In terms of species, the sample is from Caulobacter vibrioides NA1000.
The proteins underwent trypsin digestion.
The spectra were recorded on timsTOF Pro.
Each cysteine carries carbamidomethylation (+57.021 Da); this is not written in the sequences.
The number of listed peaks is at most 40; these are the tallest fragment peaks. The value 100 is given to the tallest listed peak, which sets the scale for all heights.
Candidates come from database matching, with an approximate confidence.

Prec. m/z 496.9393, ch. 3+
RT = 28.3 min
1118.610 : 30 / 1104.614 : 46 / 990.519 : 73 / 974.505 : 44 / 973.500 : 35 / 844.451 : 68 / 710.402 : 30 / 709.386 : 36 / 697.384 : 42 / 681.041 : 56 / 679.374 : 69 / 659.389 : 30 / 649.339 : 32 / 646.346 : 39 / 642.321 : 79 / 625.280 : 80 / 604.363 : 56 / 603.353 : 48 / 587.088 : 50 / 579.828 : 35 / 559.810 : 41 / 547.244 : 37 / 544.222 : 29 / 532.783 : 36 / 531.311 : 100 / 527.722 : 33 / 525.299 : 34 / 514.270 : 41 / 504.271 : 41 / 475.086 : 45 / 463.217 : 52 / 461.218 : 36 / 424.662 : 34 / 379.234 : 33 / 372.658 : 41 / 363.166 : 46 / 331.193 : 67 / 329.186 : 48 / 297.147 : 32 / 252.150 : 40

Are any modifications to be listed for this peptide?
None.

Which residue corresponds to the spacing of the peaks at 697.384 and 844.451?
The residue mass of phenylalanine (F) is 147.068, which matches the gap of 147.067.

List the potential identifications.
ADALKPTFNSLSPK
Reliability: 99%

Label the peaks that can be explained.
331.193 (y3+) | 531.311 (y5+) | 990.519 (y9+) | 1118.610 (y10+) | 559.810 (y10++) | 709.386 (y13++) | 697.384 (b7+) | 844.451 (b8+) | 973.500 (y9-NH3+) | 679.374 (b7-H2O+) | 363.166 (int. TFN) | 547.244 (int. PTFNS)

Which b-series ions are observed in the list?
b7 and b8.

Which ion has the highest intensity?
At m/z 531.311: y5+, corresponding to the last 5 residues (SLSPK), charge 1+.

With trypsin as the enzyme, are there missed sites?
Missed cleavages: none.